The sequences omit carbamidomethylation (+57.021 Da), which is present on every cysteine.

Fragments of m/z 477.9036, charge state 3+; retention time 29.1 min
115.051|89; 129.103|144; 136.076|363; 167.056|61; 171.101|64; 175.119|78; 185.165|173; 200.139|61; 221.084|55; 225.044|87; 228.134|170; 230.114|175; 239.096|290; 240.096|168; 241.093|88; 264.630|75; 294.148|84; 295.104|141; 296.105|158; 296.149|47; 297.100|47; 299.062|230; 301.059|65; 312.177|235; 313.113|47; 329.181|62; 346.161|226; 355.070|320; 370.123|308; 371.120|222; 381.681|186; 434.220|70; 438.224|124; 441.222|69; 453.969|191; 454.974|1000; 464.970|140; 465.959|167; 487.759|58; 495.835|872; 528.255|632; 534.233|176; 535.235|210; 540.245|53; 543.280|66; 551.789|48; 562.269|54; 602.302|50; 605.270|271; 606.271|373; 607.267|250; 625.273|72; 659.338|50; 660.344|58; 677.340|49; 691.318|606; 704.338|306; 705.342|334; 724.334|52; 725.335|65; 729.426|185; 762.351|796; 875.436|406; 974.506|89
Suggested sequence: GGNTQVIAYSEHR
How sure: almost certain, 99%
Alternative assignments: none in contention
Formula: C60H94N20O21; Precursor mass error: -0.9 ppm; Cleavages seen: 11 of 12; Protein: tRNA N6-adenosine threonylcarbamoyltransferase (OSGEP, Q9NPF4); Location: 133-145; Taxon: Homo sapiens; Neutral mass: 1430.689 Da
Peak identities: 115.051 (b(2)); 136.076 (immonium Y); 175.119 (y(1)); 264.630 (y(4)^2); 312.177 (y(2)); 313.113 (b(4)-NH3); 329.181 (int. TQV); 346.161 (y(5)^2); 381.681 (y(6)^2); 438.224 (y(7)^2); 441.222 (y(3)); 487.759 (y(8)^2); 528.255 (y(4)); 540.245 (b(6)-NH3); 543.280 (y(9)-NH3^2); 551.789 (y(9)^2); 602.302 (y(10)^2); 659.338 (y(11)^2); 691.318 (y(5)); 762.351 (y(6)); 875.436 (y(7)); 974.506 (y(8))

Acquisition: Biological source: Homo sapiens. MS/MS fragmentation: HCD.